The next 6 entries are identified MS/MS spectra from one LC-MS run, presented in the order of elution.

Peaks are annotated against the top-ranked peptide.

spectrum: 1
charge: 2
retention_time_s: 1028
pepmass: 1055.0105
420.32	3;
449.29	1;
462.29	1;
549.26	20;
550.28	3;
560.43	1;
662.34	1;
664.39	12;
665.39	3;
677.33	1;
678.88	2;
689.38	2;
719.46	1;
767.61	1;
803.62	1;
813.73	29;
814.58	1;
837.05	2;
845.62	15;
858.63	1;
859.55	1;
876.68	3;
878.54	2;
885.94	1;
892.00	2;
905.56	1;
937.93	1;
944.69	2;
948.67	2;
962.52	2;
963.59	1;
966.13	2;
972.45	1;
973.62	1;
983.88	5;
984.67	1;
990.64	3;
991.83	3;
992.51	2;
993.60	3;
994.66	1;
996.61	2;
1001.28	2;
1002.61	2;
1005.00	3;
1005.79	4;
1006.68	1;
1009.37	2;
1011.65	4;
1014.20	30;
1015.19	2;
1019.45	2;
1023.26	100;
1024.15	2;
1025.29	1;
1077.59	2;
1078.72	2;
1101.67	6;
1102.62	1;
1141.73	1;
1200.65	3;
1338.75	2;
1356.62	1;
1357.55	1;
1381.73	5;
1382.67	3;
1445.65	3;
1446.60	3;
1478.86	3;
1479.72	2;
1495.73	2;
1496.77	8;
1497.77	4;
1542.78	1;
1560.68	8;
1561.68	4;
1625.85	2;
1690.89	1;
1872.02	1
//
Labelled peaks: 549.26 -> y(5) | 664.39 -> y(6) | 876.68 -> y(8) | 1101.67 -> y(10) | 1200.65 -> y(11) | 845.62 -> y(15)^2 | 420.32 -> b(1) | 1445.65 -> b(10) | 1560.68 -> b(11) | 990.64 -> b(6)-18 | 550.28 -> y(5) 13C | 665.39 -> y(6) 13C | 991.83 -> b(6)-18 13C | 1102.62 -> y(10) 13C | 1446.60 -> b(10) 13C | 1561.68 -> b(11) 13C
Interpretation: [+304.2054]-DGM[+15.9949]ERVPQPDDSTSVR
Certainty: almost certain

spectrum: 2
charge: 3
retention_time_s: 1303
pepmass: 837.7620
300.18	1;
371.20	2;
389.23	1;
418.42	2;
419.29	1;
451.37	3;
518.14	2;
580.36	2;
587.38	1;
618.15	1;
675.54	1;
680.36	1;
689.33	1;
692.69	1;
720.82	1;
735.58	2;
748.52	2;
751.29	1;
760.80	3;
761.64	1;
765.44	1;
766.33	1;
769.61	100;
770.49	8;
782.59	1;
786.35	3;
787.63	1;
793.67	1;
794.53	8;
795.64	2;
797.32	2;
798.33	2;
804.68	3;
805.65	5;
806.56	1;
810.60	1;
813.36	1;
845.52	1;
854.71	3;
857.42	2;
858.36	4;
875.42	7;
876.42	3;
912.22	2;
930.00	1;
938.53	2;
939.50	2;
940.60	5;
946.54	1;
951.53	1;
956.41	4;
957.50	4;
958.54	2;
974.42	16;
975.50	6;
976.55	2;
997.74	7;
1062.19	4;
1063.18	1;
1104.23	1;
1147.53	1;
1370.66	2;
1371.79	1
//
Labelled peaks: 451.37 -> y(1) | 769.61 -> y(8)^2 | 854.71 -> y(10)^2 | 940.60 -> y(12)^2 | 997.74 -> y(13)^2 | 1062.19 -> y(14)^2 | 794.53 -> y(17)^3 | 518.14 -> b(5) | 875.42 -> b(9) | 974.42 -> b(10) | 371.20 -> b(4)-18 | 786.35 -> b(8)-18 | 857.42 -> b(9)-18 | 858.36 -> b(9)-17 | 956.41 -> b(10)-18 | 876.42 -> b(9) 13C | 975.50 -> b(10) 13C
Interpretation: [+42.0106]-SSTAENGDAVPGK[+304.2054]QNEEK[+304.2054]
Certainty: almost certain

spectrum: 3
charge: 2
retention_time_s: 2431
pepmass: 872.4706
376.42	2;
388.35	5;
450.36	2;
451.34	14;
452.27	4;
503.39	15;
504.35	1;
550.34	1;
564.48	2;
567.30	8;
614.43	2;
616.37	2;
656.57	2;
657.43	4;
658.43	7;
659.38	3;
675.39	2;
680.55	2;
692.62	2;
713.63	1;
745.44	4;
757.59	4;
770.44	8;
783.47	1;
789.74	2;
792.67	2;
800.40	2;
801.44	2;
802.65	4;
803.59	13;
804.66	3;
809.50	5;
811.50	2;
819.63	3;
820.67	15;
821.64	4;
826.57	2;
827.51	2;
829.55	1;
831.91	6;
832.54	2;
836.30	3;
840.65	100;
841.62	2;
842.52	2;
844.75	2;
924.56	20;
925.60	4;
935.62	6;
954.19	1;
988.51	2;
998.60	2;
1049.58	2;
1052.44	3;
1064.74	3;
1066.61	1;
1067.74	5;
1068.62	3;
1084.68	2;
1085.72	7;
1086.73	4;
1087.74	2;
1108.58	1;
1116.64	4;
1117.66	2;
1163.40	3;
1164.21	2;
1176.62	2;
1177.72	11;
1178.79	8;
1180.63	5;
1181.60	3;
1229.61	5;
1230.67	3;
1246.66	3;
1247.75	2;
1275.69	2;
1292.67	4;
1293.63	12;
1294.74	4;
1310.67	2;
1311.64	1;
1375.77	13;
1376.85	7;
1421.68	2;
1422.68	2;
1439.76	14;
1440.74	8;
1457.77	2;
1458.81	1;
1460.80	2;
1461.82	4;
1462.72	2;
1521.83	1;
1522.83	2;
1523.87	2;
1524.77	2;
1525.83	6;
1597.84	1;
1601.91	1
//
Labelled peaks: 451.34 -> y(1) | 564.48 -> y(2) | 820.67 -> y(4) | 935.62 -> y(5) | 1064.74 -> y(6) | 1177.72 -> y(7) | 1292.67 -> y(8) | 452.27 -> b(1) | 567.30 -> b(2) | 680.55 -> b(3) | 809.50 -> b(4) | 924.56 -> b(5) | 1052.44 -> b(6) | 1180.63 -> b(7) | 1293.63 -> b(8) | 803.59 -> y(4)-17 | 804.66 -> y(4)-17 13C | 821.64 -> y(4) 13C | 925.60 -> b(5) 13C | 1178.79 -> y(7) 13C | 1181.60 -> b(7) 13C | 1294.74 -> b(8) 13C
Interpretation: [+304.2054]-M[+15.9949]DLEDQQIK[+304.2054]
Certainty: almost certain

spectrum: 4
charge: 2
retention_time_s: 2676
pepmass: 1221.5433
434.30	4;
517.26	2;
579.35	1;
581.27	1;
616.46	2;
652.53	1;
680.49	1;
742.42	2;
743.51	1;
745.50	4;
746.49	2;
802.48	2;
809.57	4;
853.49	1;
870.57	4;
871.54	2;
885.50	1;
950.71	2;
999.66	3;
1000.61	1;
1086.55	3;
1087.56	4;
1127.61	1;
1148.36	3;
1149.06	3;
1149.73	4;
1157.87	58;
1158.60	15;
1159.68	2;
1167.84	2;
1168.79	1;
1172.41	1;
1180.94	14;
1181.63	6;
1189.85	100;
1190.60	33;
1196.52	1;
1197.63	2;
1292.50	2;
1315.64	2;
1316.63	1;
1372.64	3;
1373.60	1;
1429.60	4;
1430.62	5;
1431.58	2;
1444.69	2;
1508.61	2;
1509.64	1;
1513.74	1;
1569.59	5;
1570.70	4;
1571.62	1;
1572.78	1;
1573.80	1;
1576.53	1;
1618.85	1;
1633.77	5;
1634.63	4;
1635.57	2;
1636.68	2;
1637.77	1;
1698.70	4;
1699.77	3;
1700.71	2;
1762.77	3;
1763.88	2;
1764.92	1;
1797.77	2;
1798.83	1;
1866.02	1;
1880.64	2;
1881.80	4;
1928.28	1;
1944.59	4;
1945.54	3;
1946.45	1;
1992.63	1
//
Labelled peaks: 579.35 -> y(4) | 742.42 -> y(5) | 870.57 -> y(6) | 999.66 -> y(7) | 1086.55 -> y(8) | 1372.64 -> y(11) | 1429.60 -> y(12) | 1633.77 -> y(14) | 1762.77 -> y(15) | 809.57 -> b(4) | 871.54 -> y(6) 13C | 1000.61 -> y(7) 13C | 1373.60 -> y(11) 13C | 1634.63 -> y(14) 13C | 1763.88 -> y(15) 13C
Interpretation: [+304.2054]-EM[+15.9949]VEGM[+15.9949]GGTQSEQYQEFR
Certainty: highly likely

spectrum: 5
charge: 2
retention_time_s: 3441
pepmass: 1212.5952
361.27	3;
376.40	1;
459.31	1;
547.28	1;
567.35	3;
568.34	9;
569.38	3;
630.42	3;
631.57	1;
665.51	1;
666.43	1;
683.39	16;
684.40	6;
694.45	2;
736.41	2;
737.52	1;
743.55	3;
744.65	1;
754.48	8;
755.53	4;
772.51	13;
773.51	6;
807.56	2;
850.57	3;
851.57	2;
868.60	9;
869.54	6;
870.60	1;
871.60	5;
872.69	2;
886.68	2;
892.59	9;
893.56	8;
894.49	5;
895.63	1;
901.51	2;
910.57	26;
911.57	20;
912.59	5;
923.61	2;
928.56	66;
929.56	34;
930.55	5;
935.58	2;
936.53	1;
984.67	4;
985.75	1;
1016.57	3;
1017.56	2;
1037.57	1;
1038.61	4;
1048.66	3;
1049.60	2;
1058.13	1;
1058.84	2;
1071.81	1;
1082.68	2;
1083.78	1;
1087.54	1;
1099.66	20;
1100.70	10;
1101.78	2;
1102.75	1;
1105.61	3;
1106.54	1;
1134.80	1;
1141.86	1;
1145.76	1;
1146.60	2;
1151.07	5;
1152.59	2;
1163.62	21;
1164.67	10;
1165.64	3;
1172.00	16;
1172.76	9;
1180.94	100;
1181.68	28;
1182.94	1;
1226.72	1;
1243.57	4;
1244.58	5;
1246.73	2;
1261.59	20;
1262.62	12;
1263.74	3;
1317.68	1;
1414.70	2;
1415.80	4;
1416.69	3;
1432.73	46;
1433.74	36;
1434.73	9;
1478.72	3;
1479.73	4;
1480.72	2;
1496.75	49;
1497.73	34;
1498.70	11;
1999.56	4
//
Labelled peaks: 361.27 -> y(3) | 928.56 -> y(8) | 1261.59 -> y(11) | 1048.66 -> b(7) | 1163.62 -> b(8) | 1496.75 -> b(11) | 910.57 -> y(8)-18 | 1243.57 -> y(11)-18 | 1244.58 -> y(11)-17 | 1146.60 -> b(8)-17 | 1478.72 -> b(11)-18 | 1479.73 -> b(11)-17 | 929.56 -> y(8) 13C | 1049.60 -> b(7) 13C | 1164.67 -> b(8) 13C | 1262.62 -> y(11) 13C | 1480.72 -> b(11)-17 13C | 1497.73 -> b(11) 13C
Interpretation: [+304.2054]-AM[+15.9949]GNLQIDFADPQRADDAR
Certainty: almost certain

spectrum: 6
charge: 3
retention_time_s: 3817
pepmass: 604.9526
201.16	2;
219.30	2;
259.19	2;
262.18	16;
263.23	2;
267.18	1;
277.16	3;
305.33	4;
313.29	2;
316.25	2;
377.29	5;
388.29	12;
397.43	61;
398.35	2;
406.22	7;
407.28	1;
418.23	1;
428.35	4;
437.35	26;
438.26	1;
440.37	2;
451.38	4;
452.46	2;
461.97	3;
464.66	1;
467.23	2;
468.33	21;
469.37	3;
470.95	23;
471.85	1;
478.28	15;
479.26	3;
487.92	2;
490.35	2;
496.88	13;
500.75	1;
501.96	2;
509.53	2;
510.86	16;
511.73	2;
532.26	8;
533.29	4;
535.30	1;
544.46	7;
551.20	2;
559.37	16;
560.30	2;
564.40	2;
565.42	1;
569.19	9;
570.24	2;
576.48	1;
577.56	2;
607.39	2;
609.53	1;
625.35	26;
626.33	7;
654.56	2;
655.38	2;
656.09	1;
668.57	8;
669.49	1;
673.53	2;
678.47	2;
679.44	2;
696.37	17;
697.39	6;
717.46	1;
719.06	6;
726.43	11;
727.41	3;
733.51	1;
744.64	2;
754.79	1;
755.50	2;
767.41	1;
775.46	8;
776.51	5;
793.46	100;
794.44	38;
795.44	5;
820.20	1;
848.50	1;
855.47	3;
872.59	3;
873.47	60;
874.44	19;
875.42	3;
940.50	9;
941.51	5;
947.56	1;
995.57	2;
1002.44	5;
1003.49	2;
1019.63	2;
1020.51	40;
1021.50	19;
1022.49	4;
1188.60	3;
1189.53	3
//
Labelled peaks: 262.18 -> y(2) | 377.29 -> y(3) | 478.28 -> y(4) | 625.35 -> y(5) | 696.37 -> y(6) | 793.46 -> y(7) | 397.43 -> y(7)^2 | 940.50 -> y(8) | 470.95 -> y(8)^2 | 544.46 -> y(9)^2 | 673.53 -> y(11)^2 | 468.33 -> b(1) | 726.43 -> b(3) | 873.47 -> b(4) | 437.35 -> b(4)^2 | 1020.51 -> b(5) | 510.86 -> b(5)^2 | 559.37 -> b(6)^2 | 1188.60 -> b(7) | 668.57 -> b(8)^2 | 719.06 -> b(9)^2 | 775.46 -> y(7)-18 | 388.29 -> y(7)-18^2 | 855.47 -> b(4)-18 | 1002.44 -> b(5)-18 | 469.37 -> b(1) 13C | 479.26 -> y(4) 13C | 626.33 -> y(5) 13C | 697.39 -> y(6) 13C | 727.41 -> b(3) 13C | 794.44 -> y(7) 13C | 874.44 -> b(4) 13C | 941.51 -> y(8) 13C | 1003.49 -> b(5)-18 13C | 1021.50 -> b(5) 13C | 1189.53 -> b(7) 13C
Interpretation: [+304.2054]-YEEM[+15.9949]FPAFTDSR
Certainty: almost certain

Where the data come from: Source organism: Rattus rattus. Recorded for this sample: material: INS-1E insulinoma cells; strain: INS-1E. Proteolysis was carried out with trypsin. The measurements used LTQ Orbitrap Velos as the mass spectrometer and CID for fragmentation. Fragment tolerance: 0.5 m/z.